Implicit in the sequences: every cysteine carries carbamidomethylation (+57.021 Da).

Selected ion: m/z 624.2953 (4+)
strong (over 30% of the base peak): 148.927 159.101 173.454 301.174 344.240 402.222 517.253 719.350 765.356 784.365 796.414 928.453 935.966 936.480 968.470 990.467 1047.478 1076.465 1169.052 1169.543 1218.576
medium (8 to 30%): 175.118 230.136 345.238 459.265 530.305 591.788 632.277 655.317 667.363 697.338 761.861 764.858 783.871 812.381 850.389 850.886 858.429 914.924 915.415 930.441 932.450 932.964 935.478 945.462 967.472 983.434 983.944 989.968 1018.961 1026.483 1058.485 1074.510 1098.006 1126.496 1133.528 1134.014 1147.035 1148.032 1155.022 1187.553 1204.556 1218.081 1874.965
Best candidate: AVRDAHENGDVGAAGESPLDDTAAR (very high)
Mods: none; Calculated monoisotopic mass: 2493.1480 Da; Precursor error: +1.6 ppm; Intensity explained: 61%; Backbone bonds with an ion: 15 of 24; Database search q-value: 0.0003; Neutral mass: 2493.152 Da
Identified fragments: z4 = 402.22, c3 = 344.24, z1 = 159.10, c24 2+ = 1169.05, z22 2+ = 1076.47, c20 2+ iso1 = 990.47, c21 2+ = 1047.48, z16 2+ iso1 = 765.36, z3 = 301.17, z5 = 517.25, c9 iso1 = 968.47, c7 = 796.41, c15 2+ = 719.35, z16 2+ = 764.86, c4 = 459.27, z2 = 230.14, c9 = 967.47, c20 2+ = 989.97, c5 = 530.31, z10 = 1058.49, c22 2+ = 1098.01, z20 2+ iso1 = 983.94, c23 2+ = 1133.53, z18 2+ iso1 = 850.89, c16 2+ = 783.87, z21 2+ = 1018.96, y9 = 945.46, c6 = 667.36, y1 = 175.12, z6 = 632.28, z19 2+ = 914.92, z20 2+ = 983.43, c19 2+ = 932.45, y8 = 858.43, z18 2+ = 850.39, z12+H = 1187.55, c13 2+ = 655.32, y10 = 1074.51

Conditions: Species sampled: Mus musculus. Synaptosomes/microsomes isolated by sucrose-gradient centrifugation, cross-linked with 1 mM DSSO, reduced, alkylated, Lys-C/trypsin digested, SCX fractionated; C18 reversed-phase LC on Orbitrap with CID-MS2-MS3-ETD-MS2 acquisition. Recorded for this sample: run type: fraction series; strain: C57BL/6; material: cerebellum; extract: synaptosome fraction; treatment: DSSO cross-linking; fraction: SCX fraction 18. Proteolysis was carried out with trypsin. Fragmentation was carried out by ETD, with LTQ Orbitrap Elite as the instrument.